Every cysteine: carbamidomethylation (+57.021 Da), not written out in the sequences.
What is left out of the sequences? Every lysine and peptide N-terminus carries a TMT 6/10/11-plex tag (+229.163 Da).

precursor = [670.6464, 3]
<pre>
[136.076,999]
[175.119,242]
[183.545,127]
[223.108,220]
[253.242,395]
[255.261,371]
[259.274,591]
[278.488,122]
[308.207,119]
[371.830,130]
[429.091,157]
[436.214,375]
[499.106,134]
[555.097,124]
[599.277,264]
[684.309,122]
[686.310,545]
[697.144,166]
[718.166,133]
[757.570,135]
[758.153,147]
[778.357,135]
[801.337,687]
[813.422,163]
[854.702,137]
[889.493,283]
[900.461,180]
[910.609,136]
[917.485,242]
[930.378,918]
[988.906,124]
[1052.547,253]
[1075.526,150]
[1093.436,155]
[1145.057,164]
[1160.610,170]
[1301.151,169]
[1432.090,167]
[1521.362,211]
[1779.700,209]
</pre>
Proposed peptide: RVEESSYEDSYSSSR
P(correct): 99%
Modifications: only the fixed ones | Chemical formula: C80[13C]4H129N22[15N]O34 | Precursor mass error: -0.2 ppm | Matched intensity: 49% | From protein: non-specific serine/threonine protein kinase (MGAL_10B021125, A0A8B6EEP5) | Residues: 4487-4501 | Organism: Mytilus galloprovincialis | Observed mass: 2008.917 Da
Annotation:
136.076: imm(Y)
930.378: y8+
801.337: y7+
686.310: y6+
436.214: y4+
889.493: a6+
599.277: y5+
917.485: b6+
175.119: y1+
900.461: b6-NH3+
813.422: b5-NH3+
1093.436: y9+

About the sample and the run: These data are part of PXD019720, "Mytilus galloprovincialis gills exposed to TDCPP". The sample was obtained from Mytilus galloprovincialis. Experimental condition: run type: fraction series; material: gills; mixed conditions: control, solvent control (acetone) and TDCPP 10 µg/L at 7 and 28 days; extract: high pH reversed-phase peptide fraction; fraction: fraction 1. The peptides result from digestion with trypsin. Instrument = LTQ Orbitrap Elite.